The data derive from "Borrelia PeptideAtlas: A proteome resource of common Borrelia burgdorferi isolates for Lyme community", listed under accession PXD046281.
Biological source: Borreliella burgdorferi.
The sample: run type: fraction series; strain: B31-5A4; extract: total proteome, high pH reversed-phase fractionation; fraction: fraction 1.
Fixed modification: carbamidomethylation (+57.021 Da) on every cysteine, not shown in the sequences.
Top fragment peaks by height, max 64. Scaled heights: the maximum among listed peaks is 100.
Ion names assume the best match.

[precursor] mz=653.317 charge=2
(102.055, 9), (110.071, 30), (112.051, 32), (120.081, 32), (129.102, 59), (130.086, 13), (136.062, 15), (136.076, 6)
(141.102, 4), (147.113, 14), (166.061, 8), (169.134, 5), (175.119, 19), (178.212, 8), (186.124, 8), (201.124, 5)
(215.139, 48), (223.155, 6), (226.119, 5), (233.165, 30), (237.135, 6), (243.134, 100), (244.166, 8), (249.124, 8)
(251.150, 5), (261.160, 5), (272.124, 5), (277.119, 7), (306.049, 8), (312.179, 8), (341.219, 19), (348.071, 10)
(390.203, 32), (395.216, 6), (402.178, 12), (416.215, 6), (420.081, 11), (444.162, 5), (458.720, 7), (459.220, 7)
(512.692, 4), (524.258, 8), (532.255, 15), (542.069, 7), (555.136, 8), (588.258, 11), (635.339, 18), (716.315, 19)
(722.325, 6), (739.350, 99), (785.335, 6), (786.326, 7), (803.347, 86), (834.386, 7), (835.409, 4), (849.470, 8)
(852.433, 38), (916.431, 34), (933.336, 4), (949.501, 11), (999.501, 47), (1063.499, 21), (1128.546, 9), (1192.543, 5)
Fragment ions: y1 at 175.119, y2 at 312.179, y4 at 588.258, y5 at 716.315, y6 at 803.347, y6++ at 402.178, y7 at 916.431, y7++ at 458.720, y8 at 1063.499, y8++ at 532.255, y9 at 1192.543, b2 at 243.134, b3 at 390.203, y3-CH4SO at 395.216, y4-CH4SO at 524.258, y6-CH4SO at 739.350, y6-H2O at 785.335, y6-NH3 at 786.326, y7-CH4SO at 852.433, y8-CH4SO at 999.501, y9-CH4SO at 1128.546, a2 at 215.139, internal IS at 201.124, internal FI-CO at 233.165, internal EF-CO at 249.124, internal FI at 261.160, internal EF at 277.119, imm E at 102.055, imm H at 110.071, imm F at 120.081, y7++ 13C at 459.220
Match: LEFISQEM[Oxidation]HR
Match probability: 99%
Next best: none in contention
PTMs: oxidation on M8
Elemental formula: C56H88N16O18S
Share of listed intensity explained: 69%
Cleavages seen: 8 of 9
Residues whose order the peaks leave open: E7-M8